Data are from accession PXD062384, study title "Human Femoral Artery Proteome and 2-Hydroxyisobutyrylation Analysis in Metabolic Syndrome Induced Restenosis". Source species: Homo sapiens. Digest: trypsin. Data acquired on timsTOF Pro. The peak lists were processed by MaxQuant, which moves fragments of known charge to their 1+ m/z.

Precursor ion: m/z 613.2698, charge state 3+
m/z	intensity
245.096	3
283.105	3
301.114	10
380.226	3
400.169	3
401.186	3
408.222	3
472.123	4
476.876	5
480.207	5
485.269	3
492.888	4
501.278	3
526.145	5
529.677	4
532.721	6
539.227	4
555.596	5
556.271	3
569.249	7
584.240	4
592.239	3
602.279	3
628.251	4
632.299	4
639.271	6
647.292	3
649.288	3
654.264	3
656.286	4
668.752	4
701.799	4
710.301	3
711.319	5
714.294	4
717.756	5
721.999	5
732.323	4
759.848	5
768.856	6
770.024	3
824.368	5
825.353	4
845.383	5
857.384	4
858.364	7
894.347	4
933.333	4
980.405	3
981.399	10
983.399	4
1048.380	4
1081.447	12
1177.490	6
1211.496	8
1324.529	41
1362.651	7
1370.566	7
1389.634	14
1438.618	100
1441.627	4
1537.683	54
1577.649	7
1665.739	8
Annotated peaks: 628.251 -> y5; 980.405 -> y8; 1081.447 -> y9; 1324.529 -> y11; 768.856 -> y13++; 301.114 -> b3; 857.384 -> b8; 845.383 -> b15++; 532.721 -> y9-NH3++; 654.264 -> y11-NH3++; 710.301 -> y12-H2O++; 759.848 -> y13-H2O++; 824.368 -> y14-NH3++; 283.105 -> b3-H2O
Peptide call: DGQVINETSQHHDDLE picked at isotope +1
Confidence: 90%
Modified residues: none
Elemental formula: C74H113N23O32
Share of listed intensity explained: 23%
Bonds covered: 6 of 15
Order taken from the database: D1-Q3, V4-I5, N6-E7, S9-H11, H12-L15